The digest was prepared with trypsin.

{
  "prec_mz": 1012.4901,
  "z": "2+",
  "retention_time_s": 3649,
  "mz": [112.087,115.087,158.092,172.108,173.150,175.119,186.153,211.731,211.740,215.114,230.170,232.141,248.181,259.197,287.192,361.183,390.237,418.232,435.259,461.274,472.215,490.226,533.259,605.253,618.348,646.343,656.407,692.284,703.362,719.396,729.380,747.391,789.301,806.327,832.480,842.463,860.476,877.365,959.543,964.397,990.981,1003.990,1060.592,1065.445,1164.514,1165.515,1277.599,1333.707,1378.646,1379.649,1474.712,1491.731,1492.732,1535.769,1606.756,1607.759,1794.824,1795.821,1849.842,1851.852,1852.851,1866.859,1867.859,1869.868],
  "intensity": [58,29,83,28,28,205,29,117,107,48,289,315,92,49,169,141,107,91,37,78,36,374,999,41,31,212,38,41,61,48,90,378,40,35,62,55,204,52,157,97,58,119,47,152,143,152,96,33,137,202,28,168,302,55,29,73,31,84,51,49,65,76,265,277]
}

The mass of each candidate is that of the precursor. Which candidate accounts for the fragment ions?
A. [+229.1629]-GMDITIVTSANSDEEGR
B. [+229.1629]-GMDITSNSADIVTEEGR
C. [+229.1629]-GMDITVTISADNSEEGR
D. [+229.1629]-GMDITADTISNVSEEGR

Which one? A, [+229.1629]-GMDITIVTSANSDEEGR.

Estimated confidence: 0.99
Assignments:
b3: 533.26
b5: 747.39
y4: 490.23
y2: 232.14
y14 13C: 1492.73
tag ion: 230.17
b4: 646.34
y1: 175.12
b6: 860.48
y13 13C: 1379.65
b1: 287.19
y14: 1491.73
b7: 959.54
y11 13C: 1165.52
y10: 1065.45
y11: 1164.51
y3: 361.18
y13: 1378.65
precursor-NH3^2: 1003.99
a2: 390.24
y9: 964.40
y12: 1277.60
b2: 418.23
b5-H2O: 729.38
y1-NH3: 158.09
a6: 832.48
imm. R-NH3: 112.09
b6-H2O: 842.46
y8: 877.37
a1: 259.20
y2-NH3: 215.11
a5: 719.40
b8: 1060.59
y6: 692.28
y5: 605.25
y7-NH3: 789.30
y4-H2O: 472.22
y7: 806.33
a4: 618.35
y15: 1606.76
y14-NH3: 1474.71